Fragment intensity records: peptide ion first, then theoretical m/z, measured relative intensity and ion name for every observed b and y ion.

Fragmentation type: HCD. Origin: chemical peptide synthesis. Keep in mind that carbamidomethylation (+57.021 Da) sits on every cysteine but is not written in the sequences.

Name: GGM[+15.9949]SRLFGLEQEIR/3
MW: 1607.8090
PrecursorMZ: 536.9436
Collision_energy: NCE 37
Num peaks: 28
115.050 6 b2
175.119 42 y1
253.113 5 b5^2
262.086 4 b3
273.156 1 y4^2
288.203 62 y2
309.655 1 b6^2
349.118 1 b4
383.189 1 b7^2
394.219 1 y6^2
411.700 3 b8^2
417.246 28 y3
468.242 1 b9^2
505.219 22 b5
545.304 75 y4
618.303 13 b6
630.857 6 y10^2
674.347 100 y5
747.890 5 y12^2
765.371 10 b7
776.401 1 y13^2
787.431 11 y6
822.393 39 b8
844.452 39 y7
935.477 9 b9
991.521 7 y8
1064.519 3 b10
1104.605 3 y9

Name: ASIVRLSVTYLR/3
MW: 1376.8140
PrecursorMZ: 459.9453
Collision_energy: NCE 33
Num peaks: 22
159.076 13 b2
175.119 15 y1
226.137 1 y3^2
264.169 1 b5^2
276.661 2 y4^2
288.203 6 y2
364.227 1 b7^2
451.266 14 y3
504.303 11 y8^2
527.330 3 b5
545.816 1 b10^2
552.314 27 y4
553.838 76 y9^2
610.380 100 y10^2
651.382 7 y5
653.896 87 y11^2
727.446 6 b7
738.414 7 y6
826.515 2 b8
851.499 7 y7
927.562 1 b9
1090.625 1 b10

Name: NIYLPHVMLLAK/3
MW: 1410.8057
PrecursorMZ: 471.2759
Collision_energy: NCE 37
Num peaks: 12
147.113 59 y1
218.150 46 y2
228.134 14 b2
331.234 17 y3
406.247 100 y7^2
444.318 16 y4
454.773 82 y8^2
511.315 2 y9^2
575.359 40 y5
674.427 61 y6
811.486 29 y7
908.539 29 y8

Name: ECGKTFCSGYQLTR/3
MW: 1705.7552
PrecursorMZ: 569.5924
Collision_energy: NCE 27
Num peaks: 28
175.119 13 y1
259.158 7 y4^2
276.167 22 y2
290.081 7 b2
340.690 13 y5^2
362.160 3 b6^2
369.201 1 y6^2
389.251 58 y3
412.717 5 y7^2
442.175 2 b7^2
492.732 8 y8^2
514.202 1 b9^2
517.309 100 y4
566.266 5 y9^2
616.790 2 y10^2
659.763 1 b11^2
680.373 42 y5
680.838 5 y11^2
709.348 69 y12^2
723.313 4 b6
737.394 56 y6
789.364 17 y13^2
824.426 66 y7
883.344 2 b7
984.457 12 y8
1027.397 2 b9
1131.525 3 y9
1232.573 3 y10

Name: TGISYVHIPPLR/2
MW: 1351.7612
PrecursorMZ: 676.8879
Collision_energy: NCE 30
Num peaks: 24
159.076 3 b2
175.119 8 y1
272.160 4 b3
359.193 5 b4
366.729 8 y6^2
385.256 4 y3
416.264 3 y7^2
482.309 100 y4
497.795 4 y8^2
522.256 3 b5
541.311 16 y9^2
595.393 22 y5
597.853 7 y10^2
621.324 5 b6
626.364 5 y11^2
732.452 52 y6
758.383 25 b7
831.520 21 y7
871.467 27 b8
968.520 1 b9
994.583 10 y8
1081.615 21 y9
1178.657 1 b11
1194.699 1 y10

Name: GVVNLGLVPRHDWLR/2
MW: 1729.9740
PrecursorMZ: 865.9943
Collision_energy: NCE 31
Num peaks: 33
157.097 4 b2
175.119 42 y1
256.166 6 b3
288.203 4 y2
370.208 7 b4
474.282 100 y3
483.293 5 b5
490.265 7 y7^2
539.799 3 y8^2
540.314 4 b6
589.309 6 y4
596.341 2 y9^2
624.852 3 y10^2
629.357 1 b12^2
653.398 5 b7
681.394 4 y11^2
722.396 3 b13^2
726.368 9 y5
738.415 6 y12^2
752.466 4 b8
778.938 3 b14^2
787.949 6 y13^2
837.484 2 y14^2
979.522 10 y7
1005.620 5 b10
1078.590 2 y8
1142.679 3 b11
1248.696 3 y10
1257.706 60 b12
1443.786 3 b13
1475.823 1 y12
1556.870 12 b14
1574.891 3 y13

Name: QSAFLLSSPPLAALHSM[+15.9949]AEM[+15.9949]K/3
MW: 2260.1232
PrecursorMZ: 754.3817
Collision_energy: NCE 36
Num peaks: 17
147.113 16 y1
216.098 65 b2
287.135 69 b3
294.148 41 y2
433.181 4 y7^2
434.203 25 b4
494.228 6 y4
547.287 6 b5
560.760 4 y10^2
665.828 17 y12^2
714.355 100 y13^2
728.295 21 y6
865.354 22 y7
978.438 16 y8
1049.475 20 y9
1120.513 23 y10
1330.649 25 y12

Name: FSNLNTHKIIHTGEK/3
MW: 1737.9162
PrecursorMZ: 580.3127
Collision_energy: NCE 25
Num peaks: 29
147.113 7 y1
235.108 20 b2
286.145 2 y5^2
333.177 2 y3
342.687 1 y6^2
349.151 6 b3
399.229 1 y7^2
434.225 3 y4
462.235 2 b4
463.277 5 y8^2
471.743 3 b8^2
528.285 6 b9^2
531.806 4 y9^2
571.283 9 y5
576.278 2 b5
582.330 5 y10^2
584.827 3 b10^2
639.352 21 y11^2
653.357 2 b11^2
684.367 7 y6
695.894 21 y12^2
732.391 1 b13^2
752.915 90 y13^2
796.431 100 y14^2
814.384 1 b7
925.547 2 y8
942.479 1 b8
1062.605 1 y9
1163.653 1 y10

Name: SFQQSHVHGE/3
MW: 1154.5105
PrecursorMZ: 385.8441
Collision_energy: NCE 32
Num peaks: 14
148.060 16 y1
205.082 34 y2
235.108 12 b2
289.638 14 y5^2
333.154 14 y6^2
342.141 100 y3
397.183 2 y7^2
441.209 25 y4
461.212 11 y8^2
534.747 3 y9^2
578.257 14 b5
578.268 14 y5
665.300 28 y6
793.359 7 y7

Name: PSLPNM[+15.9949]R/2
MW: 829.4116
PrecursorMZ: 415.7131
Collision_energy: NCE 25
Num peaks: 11
175.119 8 y1
185.092 40 b2
267.129 6 y4^2
298.176 14 b3
323.671 9 y5^2
436.197 2 y3
509.272 2 b5
533.250 100 y4
646.334 27 y5
656.307 3 b6
733.366 46 y6